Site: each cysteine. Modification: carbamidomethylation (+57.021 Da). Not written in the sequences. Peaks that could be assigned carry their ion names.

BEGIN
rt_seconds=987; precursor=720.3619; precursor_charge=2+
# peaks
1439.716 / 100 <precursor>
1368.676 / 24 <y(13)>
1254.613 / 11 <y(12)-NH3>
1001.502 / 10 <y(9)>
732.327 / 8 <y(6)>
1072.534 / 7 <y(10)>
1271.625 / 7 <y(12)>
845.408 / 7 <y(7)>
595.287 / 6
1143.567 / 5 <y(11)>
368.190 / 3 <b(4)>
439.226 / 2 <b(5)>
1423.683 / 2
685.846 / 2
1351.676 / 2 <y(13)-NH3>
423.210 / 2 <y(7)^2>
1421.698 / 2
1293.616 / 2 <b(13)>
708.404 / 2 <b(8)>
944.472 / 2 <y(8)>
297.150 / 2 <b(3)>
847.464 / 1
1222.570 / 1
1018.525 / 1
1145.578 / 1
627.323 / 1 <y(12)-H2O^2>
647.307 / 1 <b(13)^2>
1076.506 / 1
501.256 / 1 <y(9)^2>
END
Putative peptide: APQAAGVIHGDFEK
How sure: confident, 99%
Cleavages seen: 9 of 13; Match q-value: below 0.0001; Measured neutral mass: 1438.709 Da; Order not fixed by the main ion series: H9-E13

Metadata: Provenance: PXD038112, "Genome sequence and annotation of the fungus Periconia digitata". Source species: Periconia digitata. Recorded for this sample: strain: Y3 (CNCM I-4278); material: mycelium. The digestion used trypsin. Spectra from timsTOF Pro.